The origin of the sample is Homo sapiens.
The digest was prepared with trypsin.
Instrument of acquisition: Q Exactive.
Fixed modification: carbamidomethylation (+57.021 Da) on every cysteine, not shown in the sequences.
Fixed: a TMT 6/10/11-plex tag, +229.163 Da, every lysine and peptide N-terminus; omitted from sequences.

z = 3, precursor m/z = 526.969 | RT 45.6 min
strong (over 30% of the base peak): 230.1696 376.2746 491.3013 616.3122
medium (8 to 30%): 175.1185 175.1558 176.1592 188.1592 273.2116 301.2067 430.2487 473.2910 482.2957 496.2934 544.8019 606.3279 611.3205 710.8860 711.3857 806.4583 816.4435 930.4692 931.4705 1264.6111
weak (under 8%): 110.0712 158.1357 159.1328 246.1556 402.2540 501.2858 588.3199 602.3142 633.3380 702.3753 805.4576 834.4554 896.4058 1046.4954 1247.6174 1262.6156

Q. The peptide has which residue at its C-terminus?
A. The residue is lysine (K).

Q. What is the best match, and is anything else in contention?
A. AEADKN(+0.98)DK (confidence 99%)

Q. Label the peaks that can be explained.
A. 230.1696 cleaved tag | 246.1556 y2^2 | 273.2116 a1 | 301.2067 b1 | 376.2746 y1 | 402.2540 a2 | 430.2487 b2 | 473.2910 a3 | 482.2957 y4^2 | 491.3013 y2 | 501.2858 b3 | 544.8019 b6^2 | 588.3199 y3-H2O | 602.3142 b7^2 | 606.3279 y3 | 616.3122 b4

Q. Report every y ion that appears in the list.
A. y1, y2, y3 and y4.

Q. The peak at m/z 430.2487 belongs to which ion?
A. The peak at m/z 430.2487 comes from b2, that is, the first 2 residues (AE), charge 1+.

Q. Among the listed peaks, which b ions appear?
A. b1, b2, b3, b4, b6 and b7.